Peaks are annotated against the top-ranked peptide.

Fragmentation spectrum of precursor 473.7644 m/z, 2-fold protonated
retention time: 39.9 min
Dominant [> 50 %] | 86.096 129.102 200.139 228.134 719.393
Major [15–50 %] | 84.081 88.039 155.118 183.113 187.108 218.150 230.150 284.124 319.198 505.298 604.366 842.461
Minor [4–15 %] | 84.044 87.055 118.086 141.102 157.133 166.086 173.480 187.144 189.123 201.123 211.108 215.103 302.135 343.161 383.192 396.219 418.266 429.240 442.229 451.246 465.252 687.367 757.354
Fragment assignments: 218.150 y_2 +KA | 319.198 y_3 +T | 418.266 y_4 +V | 505.298 y_5 +S | 604.366 y_6 +V | 719.393 y_7 +D | 228.134 b_2 +NL | 343.161 b_3 +D | 442.229 b_4 +V | 429.240 b_8^2 | 201.123 y_2-NH3 | 211.108 b_2-NH3 | 87.055 a_1 | 200.139 a_2 | 465.252 precursor-NH3^2 | 187.108 int(VS) | 215.103 int(DV) | 230.150 int(TK) | 284.124 int(DVS-H2O) | 302.135 int(DVS) | 84.081 immonium K-NH3 | 86.096 immonium L/I | 88.039 immonium D
Peptide call: NLDVSVTKA (99%)
Theoretical neutral mass: 945.5131 Da
Precursor mass error: +1.2 ppm
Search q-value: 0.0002
From protein: 5'-AMP-activated protein kinase subunit gamma-1 (PRKAG1, P54619)
Location: 257-265
Precursor neutral mass: 945.514 Da
Stretches of unproven order: N1-L2

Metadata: The sample comes from Homo sapiens. Sample conditions: run type: fraction series; strain: SK-N-MC expressing HLA-A*02:01; material: cells; health: Ewing sarcoma; treatment: interferon gamma; dose: 100 IU/mL; time: 24 h; extract: HLA class I peptides (bb7.2 immunoprecipitation); fraction: 3. No protease was added before measurement. Spectra were recorded on Orbitrap Fusion using HCD fragmentation.